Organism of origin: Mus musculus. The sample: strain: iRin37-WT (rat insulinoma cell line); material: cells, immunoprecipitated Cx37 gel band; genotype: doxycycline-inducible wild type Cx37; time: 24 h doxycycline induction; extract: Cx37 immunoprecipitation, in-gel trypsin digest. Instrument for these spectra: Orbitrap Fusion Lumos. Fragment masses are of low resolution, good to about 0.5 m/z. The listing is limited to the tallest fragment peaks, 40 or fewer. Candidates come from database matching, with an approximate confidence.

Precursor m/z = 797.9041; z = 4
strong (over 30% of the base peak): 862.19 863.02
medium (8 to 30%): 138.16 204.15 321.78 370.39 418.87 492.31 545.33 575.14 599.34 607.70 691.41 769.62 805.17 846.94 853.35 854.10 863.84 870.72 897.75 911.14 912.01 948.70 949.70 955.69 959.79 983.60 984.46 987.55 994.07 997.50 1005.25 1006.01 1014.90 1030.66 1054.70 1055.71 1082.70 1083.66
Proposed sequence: unidentified
Observed mass: 3187.587 Da